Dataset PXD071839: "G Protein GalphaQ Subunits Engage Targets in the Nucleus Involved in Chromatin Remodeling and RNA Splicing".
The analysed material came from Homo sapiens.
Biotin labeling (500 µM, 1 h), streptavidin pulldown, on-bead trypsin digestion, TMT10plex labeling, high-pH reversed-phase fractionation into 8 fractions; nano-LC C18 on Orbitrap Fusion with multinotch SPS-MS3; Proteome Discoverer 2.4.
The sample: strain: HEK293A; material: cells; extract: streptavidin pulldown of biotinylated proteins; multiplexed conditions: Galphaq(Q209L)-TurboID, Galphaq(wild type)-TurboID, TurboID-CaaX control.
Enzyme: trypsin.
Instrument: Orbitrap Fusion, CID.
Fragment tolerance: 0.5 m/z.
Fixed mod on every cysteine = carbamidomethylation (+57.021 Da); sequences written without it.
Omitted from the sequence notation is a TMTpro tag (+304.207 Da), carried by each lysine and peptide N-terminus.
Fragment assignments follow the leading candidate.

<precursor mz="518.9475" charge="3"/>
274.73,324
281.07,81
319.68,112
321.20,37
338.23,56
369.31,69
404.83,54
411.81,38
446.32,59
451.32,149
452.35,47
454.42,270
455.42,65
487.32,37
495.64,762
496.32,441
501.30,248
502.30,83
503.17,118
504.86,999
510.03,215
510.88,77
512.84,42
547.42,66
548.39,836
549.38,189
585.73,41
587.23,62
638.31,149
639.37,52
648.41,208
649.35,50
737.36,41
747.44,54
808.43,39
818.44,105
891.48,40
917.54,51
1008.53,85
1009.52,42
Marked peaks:
  338.23 y2
  501.30 y3
  638.31 y4
  319.68 y4 2+
  737.36 y5
  369.31 y5 2+
  808.43 y6
  404.83 y6 2+
  454.42 y7 2+
  648.41 b3
  747.44 b4
  818.44 b5
  917.54 b6
  321.20 y2-NH3
  502.30 y3 iso1
  639.37 y4 iso1
  649.35 b3 iso1
ID: LDDVAVHYYR
Estimated probability: 99%
Formula: C65[13C]7H108N16[15N]2O20
Calculated mass: 1553.8163 Da
Mass error: +2.8 ppm
Share of listed intensity explained: 26%
Bonds covered: 6 of 9
Source protein: FERM domain-containing protein 6 (FRMD6, Q96NE9)
Species: Homo sapiens